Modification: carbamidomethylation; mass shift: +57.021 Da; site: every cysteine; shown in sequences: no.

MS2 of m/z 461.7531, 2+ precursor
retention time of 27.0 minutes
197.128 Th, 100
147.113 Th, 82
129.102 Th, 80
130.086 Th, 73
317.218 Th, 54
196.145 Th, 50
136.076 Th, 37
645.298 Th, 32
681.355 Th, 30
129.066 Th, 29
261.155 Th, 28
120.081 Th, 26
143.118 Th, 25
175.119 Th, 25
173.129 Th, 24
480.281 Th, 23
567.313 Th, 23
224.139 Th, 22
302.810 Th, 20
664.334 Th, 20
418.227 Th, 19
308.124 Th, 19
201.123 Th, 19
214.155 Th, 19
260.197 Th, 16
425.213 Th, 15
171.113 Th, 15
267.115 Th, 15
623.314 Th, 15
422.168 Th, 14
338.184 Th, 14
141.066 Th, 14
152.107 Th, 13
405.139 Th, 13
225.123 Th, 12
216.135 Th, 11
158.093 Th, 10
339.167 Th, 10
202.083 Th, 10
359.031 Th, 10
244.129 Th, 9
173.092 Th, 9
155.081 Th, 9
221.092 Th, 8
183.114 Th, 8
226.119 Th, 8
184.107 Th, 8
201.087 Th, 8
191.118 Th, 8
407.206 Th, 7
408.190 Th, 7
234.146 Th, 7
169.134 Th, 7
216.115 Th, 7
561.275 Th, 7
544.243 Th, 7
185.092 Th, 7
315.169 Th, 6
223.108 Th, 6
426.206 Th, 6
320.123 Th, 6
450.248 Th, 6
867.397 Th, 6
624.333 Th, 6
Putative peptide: QLNSYGLK
Confidence: 0.99
Molecular formula: C41H67N11O13; Theoretical neutral mass: 921.4920 Da; Precursor mass error: -0.4 ppm; Intensity explained: 47%; Protein match: NADH dehydrogenase (ndh, B4EVE9); Species: Proteus mirabilis; Residues the ladder does not order: Q1-L2
Assigned peaks:
197.128 Th, 100 "unknown"
147.113 Th, 82 "y(1)"
129.102 Th, 80 "y(1)-18"
130.086 Th, 73 "y(1)-17"
317.218 Th, 54 "y(3)"
196.145 Th, 50 "unknown"
136.076 Th, 37 "Imm-Y"
645.298 Th, 32 "b(6)-18"
681.355 Th, 30 "y(6)"
129.066 Th, 29 "unknown"
261.155 Th, 28 "unknown"
120.081 Th, 26 "unknown"
143.118 Th, 25 "unknown"
175.119 Th, 25 "unknown"
173.129 Th, 24 "unknown"
480.281 Th, 23 "y(4)"
567.313 Th, 23 "y(5)"
224.139 Th, 22 "b(2)-18"
302.810 Th, 20 "unknown"
664.334 Th, 20 "y(6)-17"
418.227 Th, 19 "unknown"
308.124 Th, 19 "internal-SYG"
201.123 Th, 19 "unknown"
214.155 Th, 19 "a(2)"
260.197 Th, 16 "y(2)"
425.213 Th, 15 "b(4)-18"
171.113 Th, 15 "unknown"
267.115 Th, 15 "unknown"
623.314 Th, 15 "unknown"
422.168 Th, 14 "internal-NSYG"
338.184 Th, 14 "b(3)-18"
141.066 Th, 14 "unknown"
152.107 Th, 13 "unknown"
405.139 Th, 13 "unknown"
225.123 Th, 12 "b(2)-17"
216.135 Th, 11 "unknown"
158.093 Th, 10 "unknown"
339.167 Th, 10 "b(3)-17"
202.083 Th, 10 "unknown"
359.031 Th, 10 "unknown"
244.129 Th, 9 "unknown"
173.092 Th, 9 "unknown"
155.081 Th, 9 "unknown"
221.092 Th, 8 "unknown"
183.114 Th, 8 "unknown"
226.119 Th, 8 "unknown"
184.107 Th, 8 "unknown"
201.087 Th, 8 "unknown"
191.118 Th, 8 "unknown"
407.206 Th, 7 "unknown"
408.190 Th, 7 "unknown"
234.146 Th, 7 "unknown"
169.134 Th, 7 "unknown"
216.115 Th, 7 "unknown"
561.275 Th, 7 "unknown"
544.243 Th, 7 "unknown"
185.092 Th, 7 "unknown"
315.169 Th, 6 "unknown"
223.108 Th, 6 "unknown"
426.206 Th, 6 "unknown"
320.123 Th, 6 "unknown"
450.248 Th, 6 "unknown"
867.397 Th, 6 "unknown"
624.333 Th, 6 "unknown"

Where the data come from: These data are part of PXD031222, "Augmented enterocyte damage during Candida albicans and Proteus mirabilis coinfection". The study covers Candida albicans and Proteus mirabilis HI4320. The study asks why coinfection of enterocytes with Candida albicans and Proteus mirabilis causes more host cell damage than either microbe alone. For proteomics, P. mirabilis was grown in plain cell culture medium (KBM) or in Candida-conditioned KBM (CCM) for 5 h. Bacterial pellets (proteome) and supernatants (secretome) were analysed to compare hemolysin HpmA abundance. Sample conditions: strain: HI4320; medium: KBM cell culture medium; treatment: none (unconditioned medium); time: 5 h. The digestion used trypsin. Instrument = Q Exactive HF.